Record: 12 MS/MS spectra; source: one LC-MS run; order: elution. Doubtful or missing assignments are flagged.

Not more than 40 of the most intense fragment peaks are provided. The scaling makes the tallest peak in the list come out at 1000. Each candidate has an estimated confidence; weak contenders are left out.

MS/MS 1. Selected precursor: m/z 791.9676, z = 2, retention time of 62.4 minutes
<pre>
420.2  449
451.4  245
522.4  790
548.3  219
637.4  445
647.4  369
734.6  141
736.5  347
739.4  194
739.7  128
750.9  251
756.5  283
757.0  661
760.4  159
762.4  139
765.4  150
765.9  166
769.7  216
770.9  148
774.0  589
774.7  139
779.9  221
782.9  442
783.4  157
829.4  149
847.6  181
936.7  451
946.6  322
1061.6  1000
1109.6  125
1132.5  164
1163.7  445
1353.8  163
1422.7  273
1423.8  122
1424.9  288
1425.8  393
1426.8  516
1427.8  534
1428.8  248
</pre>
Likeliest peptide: (+304.21)-N(+0.98)QVSIVDAK(+304.21)
Match confidence: 0.98
Close rivals: -
Intensity explained: 48%
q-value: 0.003
Source protein: Putative lipoprotein (KY5_5078, A0A291QF03)
Protein positions: 252-260
Peak identities:
b1	420.2
y1	451.4
y2	522.4
b2	548.3
y3	637.4
b3	647.4
y4	736.5
precursor-18^2+	782.9
b5-18	829.4
b5	847.6
y6	936.7
b6	946.6
b7	1061.6
b8	1132.5
y8	1163.7

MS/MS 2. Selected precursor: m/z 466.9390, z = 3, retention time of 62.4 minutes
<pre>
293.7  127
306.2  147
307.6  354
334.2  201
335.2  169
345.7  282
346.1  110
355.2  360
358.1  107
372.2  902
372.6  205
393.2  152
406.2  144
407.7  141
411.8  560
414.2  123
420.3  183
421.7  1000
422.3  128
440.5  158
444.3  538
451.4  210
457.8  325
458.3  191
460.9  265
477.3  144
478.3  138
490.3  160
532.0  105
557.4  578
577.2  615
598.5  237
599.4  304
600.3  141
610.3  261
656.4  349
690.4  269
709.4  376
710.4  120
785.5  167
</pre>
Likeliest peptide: (+304.21)-N(+0.98)GHEVLGVIR
Match confidence: 0.99
Close rivals: -
Intensity explained: 41%
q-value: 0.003
Source protein: Malonyl CoA-acyl carrier protein transacylase (KY5_7337, A0A291QLM9)
Protein positions: 297-306
Peak identities:
b3^2+	307.6
b4^2+	372.2
y7^2+	393.2
b1	420.3
b5^2+	421.7
y4	444.3
b2	477.3
y9^2+	490.3
y5	557.4
y6	656.4
y7	785.5

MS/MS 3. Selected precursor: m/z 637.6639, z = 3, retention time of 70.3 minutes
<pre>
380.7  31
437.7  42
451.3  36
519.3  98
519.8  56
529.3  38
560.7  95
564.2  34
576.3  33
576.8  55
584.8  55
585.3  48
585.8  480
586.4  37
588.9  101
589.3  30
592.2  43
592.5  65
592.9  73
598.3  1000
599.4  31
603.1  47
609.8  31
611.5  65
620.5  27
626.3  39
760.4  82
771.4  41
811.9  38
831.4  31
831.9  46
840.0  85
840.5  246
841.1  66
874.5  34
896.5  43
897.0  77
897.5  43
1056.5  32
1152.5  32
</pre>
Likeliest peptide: (+304.21)-DVQLNYNPTGSGAGIT
Match confidence: 0.60
Close rivals: none of these (confidence 0.40)
Peak identities:
b2	519.3
y9 or b4	760.4
b14^2+	840.0
b15^2+	896.5

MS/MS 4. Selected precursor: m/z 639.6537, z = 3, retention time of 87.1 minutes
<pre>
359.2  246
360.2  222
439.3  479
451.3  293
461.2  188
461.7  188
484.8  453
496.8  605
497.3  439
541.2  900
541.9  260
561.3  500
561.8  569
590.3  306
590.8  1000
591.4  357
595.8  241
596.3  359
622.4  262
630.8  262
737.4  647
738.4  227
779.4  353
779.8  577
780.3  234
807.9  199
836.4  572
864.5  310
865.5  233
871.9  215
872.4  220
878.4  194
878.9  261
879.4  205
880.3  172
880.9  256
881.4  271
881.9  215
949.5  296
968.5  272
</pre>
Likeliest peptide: (+304.21)-FAADC(+57.02)VLVDDFGGAR
Match confidence: 0.90
Close rivals: -
Intensity explained: 40%
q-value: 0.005
Source protein: LacI family transcriptional regulator (KY5_0250c, A0A291Q196)
Protein positions: 161-175
Peak identities:
y4	360.2
b7^2+	541.2
b8^2+	590.8
y11-18^2+	595.8
y6	622.4
y7	737.4
y7 13C	738.4
b11^2+	779.8
b12^2+	807.9
y8 or b13^2+	836.4
b14^2+	871.9
y9	949.5
b6	968.5

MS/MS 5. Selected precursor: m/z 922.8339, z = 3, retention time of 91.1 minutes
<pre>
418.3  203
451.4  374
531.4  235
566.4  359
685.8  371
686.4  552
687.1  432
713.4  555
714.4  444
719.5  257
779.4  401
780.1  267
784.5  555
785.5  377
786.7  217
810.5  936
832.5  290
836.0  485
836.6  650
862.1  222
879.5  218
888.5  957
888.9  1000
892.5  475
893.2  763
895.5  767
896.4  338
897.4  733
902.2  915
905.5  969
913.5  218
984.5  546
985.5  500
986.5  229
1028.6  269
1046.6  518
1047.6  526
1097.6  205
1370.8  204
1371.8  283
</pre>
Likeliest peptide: (+304.21)-VAGLSAQDPQVGELIAEAM(+15.99)DK(+304.21)
Match confidence: 0.90
Close rivals: -
Intensity explained: 29%
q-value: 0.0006
Source protein: Chaperonin GroEL (groEL, A0A291QDT9)
Protein positions: 146-166
Peak identities:
y1	451.4
y2	566.4
b11^2+	685.8
y3	713.4
b13^2+	779.4
y4	784.5
b14^2+	836.0
b15^2+	892.5
y5	913.5
y6	984.5
b8-18	1028.6
b8	1046.6
y7	1097.6
b11	1370.8

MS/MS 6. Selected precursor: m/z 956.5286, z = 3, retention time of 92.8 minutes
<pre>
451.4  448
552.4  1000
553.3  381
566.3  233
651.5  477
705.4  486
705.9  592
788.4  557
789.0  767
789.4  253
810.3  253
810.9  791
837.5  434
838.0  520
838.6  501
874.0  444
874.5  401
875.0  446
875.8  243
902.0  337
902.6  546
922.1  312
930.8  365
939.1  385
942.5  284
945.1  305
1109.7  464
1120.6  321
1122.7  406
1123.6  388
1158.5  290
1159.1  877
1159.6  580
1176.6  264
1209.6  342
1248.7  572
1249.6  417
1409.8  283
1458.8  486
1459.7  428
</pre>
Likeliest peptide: (+304.21)-VLNN(+0.98)QGSGTTAQVVAGIDWVTK(+304.21)
Match confidence: 0.35
Close rivals: (+304.21)-VLN(+0.98)NQGSGTTAQVVAGIDWVTK(+304.21) (confidence 0.35); (+304.21)-VLNNQ(+0.98)GSGTTAQVVAGIDWVTK(+304.21) (confidence 0.15); none of these (confidence 0.15)
Source protein: Alkaline serine exoprotease A (KY5_5185, A0A291QFG7)
Protein positions: 224-245
Peak identities, taking the likeliest candidate:
y1	451.4
y2	552.4
y2 13C	553.3
y3	651.5
b13^2+	788.4
y4	837.5
b14^2+	838.0
b5	874.5
b16^2+	902.0
y7	1122.7
b20^2+	1159.1
b9 or y20^2+	1176.6
b21^2+	1209.6

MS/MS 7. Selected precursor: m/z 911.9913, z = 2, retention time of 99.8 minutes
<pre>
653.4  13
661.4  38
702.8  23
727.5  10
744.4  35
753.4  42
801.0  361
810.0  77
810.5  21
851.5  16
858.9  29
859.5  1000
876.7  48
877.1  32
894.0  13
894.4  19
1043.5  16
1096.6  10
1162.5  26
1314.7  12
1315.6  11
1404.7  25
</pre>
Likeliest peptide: (+304.21)-GEGLPADVDFVTLVS
Match confidence: 0.60
Close rivals: none of these (confidence 0.40)
Peak identities:
b4	661.4
b8	1043.5
y11	1162.5
b11	1404.7

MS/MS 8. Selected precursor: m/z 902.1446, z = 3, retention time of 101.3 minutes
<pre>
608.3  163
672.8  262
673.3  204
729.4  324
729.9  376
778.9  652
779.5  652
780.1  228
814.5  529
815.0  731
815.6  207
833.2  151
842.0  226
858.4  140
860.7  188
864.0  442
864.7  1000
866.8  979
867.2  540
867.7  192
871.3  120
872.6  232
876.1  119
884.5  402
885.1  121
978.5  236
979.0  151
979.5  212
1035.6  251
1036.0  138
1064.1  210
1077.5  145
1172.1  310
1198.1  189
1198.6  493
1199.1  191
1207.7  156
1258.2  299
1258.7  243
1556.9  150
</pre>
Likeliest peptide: (+304.21)-ALLEQGADIEIVAVNDLGDTATTA
Match confidence: 0.60
Close rivals: none of these (confidence 0.40)
Peak identities:
b12^2+	778.9
b13^2+	814.5
b14^2+	864.0
y10	978.5
b17^2+	1035.6
b18^2+	1064.1
y11	1077.5
b20^2+	1172.1
b21-18^2+	1198.1
b12	1556.9

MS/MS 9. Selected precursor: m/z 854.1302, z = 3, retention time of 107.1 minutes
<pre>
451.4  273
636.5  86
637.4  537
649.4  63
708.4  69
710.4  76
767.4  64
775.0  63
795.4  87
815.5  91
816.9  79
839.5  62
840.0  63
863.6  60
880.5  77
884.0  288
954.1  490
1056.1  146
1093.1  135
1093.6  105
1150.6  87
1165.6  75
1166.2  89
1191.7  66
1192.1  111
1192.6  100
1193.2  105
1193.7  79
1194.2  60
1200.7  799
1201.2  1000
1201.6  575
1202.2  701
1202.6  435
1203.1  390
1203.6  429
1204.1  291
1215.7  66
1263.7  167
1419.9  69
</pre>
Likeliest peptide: (+304.21)-ATSSLVTGIEEAFINSYK(+304.21) and a sodium ion in place of a proton (+21.982 Da), position not fixed by the fragments
Match confidence: 0.40
Close rivals: none of these (confidence 0.60)
Peak identities:
y1	451.4
y8^2+	649.4
y4	815.5
b13^2+	816.9
b6	863.6
y17^2+	1093.1
b10	1263.7

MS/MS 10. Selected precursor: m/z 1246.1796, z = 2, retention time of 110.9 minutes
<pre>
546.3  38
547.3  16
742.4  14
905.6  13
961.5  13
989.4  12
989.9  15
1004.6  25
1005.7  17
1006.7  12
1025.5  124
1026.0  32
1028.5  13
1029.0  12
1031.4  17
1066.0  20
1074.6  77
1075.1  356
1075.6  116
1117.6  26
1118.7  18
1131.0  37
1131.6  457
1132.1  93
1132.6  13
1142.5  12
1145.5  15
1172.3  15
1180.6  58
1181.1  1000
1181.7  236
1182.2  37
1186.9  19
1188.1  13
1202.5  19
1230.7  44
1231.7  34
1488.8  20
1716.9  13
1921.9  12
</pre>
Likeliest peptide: (+304.21)-AGIPVYVIIDDSDEEGAVLVL
Match confidence: 0.90
Close rivals: -
Intensity explained: 7%
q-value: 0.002
Source protein: Putative restriction endonuclease domain-containing protein (KY5_3333c, A0A291Q9G7)
Protein positions: 145-165
Peak identities:
b3	546.3
b3 13C	547.3
b5	742.4
b7	1004.6
b7 13C	1005.7
b8	1117.6
b8 13C	1118.7
b9	1230.7
b9 13C	1231.7

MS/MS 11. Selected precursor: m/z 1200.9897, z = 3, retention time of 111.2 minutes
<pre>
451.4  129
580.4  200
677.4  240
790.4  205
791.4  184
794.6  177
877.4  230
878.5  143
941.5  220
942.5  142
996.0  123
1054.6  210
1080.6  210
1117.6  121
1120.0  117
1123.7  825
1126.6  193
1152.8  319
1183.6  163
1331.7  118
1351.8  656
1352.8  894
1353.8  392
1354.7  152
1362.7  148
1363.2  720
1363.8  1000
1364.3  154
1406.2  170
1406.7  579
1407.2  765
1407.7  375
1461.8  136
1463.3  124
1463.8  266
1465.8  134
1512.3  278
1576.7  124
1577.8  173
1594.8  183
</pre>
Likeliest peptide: M(+15.99)STIDILSPAGDK(+304.21)TGTVELPAEIFDVEK(+304.21)
Match confidence: 0.90
Close rivals: -
Intensity explained: 37%
Source protein: Large ribosomal subunit protein uL4 (rplD, A0A291QEB1)
Protein positions: 1-28
Peak identities:
y1	451.4
y2	580.4
b6	677.4
b7	790.4
y4	794.6
b8	877.4
b8 13C	878.5
y5	941.5
y5 13C	942.5
b17-17^2+ or b17-18^2+	996.0
y6	1054.6
y7	1183.6
y9	1351.8
y20^2+	1363.2
y21^2+	1406.7
b25^2+	1461.8

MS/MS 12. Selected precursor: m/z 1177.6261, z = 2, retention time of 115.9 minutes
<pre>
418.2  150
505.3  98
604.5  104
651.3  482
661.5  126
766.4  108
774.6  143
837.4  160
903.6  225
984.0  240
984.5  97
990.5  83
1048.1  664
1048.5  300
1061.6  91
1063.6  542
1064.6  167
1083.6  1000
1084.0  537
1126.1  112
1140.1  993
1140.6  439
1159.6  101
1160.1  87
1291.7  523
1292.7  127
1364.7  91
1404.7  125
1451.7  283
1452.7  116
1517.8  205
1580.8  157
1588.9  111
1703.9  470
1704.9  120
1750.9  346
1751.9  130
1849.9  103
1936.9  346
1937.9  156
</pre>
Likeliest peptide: none found

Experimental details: Biological source: Streptomyces formicae. Recorded for this sample: material: whole-cell biomass; medium: SFM agar; time: 5 days growth. enzyme=trypsin. Acquired on Orbitrap Eclipse with CID. MS2 resolution: low (0.5 m/z tolerance).